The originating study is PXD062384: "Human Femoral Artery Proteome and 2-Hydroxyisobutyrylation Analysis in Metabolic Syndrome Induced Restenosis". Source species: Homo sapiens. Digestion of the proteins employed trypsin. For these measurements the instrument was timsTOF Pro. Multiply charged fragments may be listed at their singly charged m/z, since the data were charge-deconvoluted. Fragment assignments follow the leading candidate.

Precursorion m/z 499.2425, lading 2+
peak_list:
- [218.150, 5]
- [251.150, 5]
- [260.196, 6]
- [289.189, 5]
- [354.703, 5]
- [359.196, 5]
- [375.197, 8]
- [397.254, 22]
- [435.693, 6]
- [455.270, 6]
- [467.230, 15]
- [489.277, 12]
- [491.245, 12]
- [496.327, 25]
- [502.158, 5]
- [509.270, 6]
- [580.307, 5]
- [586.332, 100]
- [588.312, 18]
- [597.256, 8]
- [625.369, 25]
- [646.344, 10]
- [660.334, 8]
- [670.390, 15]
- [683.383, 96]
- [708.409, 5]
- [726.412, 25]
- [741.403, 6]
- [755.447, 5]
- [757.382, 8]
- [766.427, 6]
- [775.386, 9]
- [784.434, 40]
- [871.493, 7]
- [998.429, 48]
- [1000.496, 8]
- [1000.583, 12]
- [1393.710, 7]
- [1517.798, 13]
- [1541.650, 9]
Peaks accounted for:
- 260.20: y2+ +LK
- 397.25: y3+ +H
- 496.33: y4+ +V
- 625.37: y5+ +E
- 726.41: y6+ +T
- 502.16: b4+
- 354.70: y6-H2O++
Plausible peptides:
1. [-17.0265]-QC[+57.0215]TEVHLK (99%)
Modified residues: cyclisation to pyroglutamate on the N-terminus and carbamidomethylation on C2; Formula: C42H68N12O14S; Share of listed intensity explained: 18%; Backbone bonds with an ion: 5 of 7; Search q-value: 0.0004; Taxon: Homo sapiens; Neutral mass: 996.470 Da